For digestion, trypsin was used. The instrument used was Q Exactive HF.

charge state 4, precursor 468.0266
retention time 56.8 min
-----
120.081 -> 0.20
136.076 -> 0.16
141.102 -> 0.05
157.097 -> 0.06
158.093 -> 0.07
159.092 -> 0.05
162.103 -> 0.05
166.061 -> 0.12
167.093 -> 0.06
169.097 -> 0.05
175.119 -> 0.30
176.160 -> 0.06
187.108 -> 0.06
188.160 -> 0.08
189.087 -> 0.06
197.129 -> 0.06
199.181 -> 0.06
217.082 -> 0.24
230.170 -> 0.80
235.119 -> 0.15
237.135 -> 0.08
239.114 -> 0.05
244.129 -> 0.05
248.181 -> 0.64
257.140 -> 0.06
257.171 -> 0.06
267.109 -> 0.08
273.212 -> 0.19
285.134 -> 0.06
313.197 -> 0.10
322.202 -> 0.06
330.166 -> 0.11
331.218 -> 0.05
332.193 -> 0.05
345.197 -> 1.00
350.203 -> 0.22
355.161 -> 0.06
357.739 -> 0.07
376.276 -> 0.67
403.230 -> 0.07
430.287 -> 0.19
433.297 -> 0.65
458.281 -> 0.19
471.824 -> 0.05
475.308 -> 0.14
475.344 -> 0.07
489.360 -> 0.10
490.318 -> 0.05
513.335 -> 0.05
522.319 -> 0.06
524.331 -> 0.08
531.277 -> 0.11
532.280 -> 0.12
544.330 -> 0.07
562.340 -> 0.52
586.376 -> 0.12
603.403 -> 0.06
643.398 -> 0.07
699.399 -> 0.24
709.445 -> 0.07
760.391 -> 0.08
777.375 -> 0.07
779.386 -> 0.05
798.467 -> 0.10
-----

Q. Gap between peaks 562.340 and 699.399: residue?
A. Gap 137.059: histidine (H), residue mass 137.059.

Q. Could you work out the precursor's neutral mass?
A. Computed: 1868.077 Da. Method: (m/z − 1.00728) × 4.

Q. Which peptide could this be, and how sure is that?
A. DIK(+229.16)GVSEIVHEGK(+229.16)
Est. probability: 99%

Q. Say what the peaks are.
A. 230.170 -> whole tag, 244.129 -> int. GVS, 313.197 -> b4-H2O^2, 322.202 -> b4^2, 330.166 -> int. SEI, 350.203 -> y4^2, 376.276 -> y1, 433.297 -> y2, 544.330 -> y3-H2O, 562.340 -> y3, 586.376 -> b3, 643.398 -> b4, 699.399 -> y4, 798.467 -> y5

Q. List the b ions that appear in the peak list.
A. b3 and b4.

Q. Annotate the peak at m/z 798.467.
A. That's y5 at m/z 798.467, in other words the last 5 residues (VHEGK), charge 1+.